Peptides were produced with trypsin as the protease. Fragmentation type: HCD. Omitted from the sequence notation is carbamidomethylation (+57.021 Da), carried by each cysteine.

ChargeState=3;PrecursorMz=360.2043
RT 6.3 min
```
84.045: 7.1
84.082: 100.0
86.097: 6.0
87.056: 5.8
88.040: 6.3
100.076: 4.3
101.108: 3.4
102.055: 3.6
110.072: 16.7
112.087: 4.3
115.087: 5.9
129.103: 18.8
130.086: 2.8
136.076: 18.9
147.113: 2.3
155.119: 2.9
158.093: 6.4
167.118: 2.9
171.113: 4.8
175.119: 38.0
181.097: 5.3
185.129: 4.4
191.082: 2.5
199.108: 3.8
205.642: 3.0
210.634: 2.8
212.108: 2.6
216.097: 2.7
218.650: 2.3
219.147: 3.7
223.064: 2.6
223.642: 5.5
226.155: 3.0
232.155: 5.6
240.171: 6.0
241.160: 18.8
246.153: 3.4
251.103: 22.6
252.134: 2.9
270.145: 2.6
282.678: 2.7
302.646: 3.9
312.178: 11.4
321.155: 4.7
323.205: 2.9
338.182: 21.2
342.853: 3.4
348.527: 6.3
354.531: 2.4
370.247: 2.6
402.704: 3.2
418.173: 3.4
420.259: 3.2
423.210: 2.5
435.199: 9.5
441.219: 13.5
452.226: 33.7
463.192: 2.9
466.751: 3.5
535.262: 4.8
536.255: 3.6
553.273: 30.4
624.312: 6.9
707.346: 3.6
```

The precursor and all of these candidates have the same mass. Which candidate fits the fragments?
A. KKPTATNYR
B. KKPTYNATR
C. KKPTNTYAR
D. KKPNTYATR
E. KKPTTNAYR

KKPTATNYR, candidate A. Matched fragment ions of the b and y series: 6 for A, 3 for B, 4 for C, 2 for D and 4 for E.

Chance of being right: 99%
Fragment annotation:
175.12  y(1)
338.18  y(2)
452.23  y(3)
553.27  y(4)
624.31  y(5)
129.10  b(2) 2+
158.09  y(1)-NH3
321.16  y(2)-NH3
435.20  y(3)-NH3
535.26  y(4)-H2O
707.35  y(6)-H2O
402.70  y(7)-H2O 2+
466.75  y(8)-H2O 2+
240.17  b(2)-NH3
219.15  b(4)-H2O 2+
101.11  a(1)
354.53  prec-NH3 3+
171.11  int(PT-CO)
181.10  int(PT-H2O)
199.11  int(PT)
216.10  int(TN)
226.16  int(KP)
252.13  int(PTA-H2O)
270.15  int(PTA)
84.08  Imm-K-NH3
87.06  Imm-N
112.09  Imm-R-NH3
136.08  Imm-Y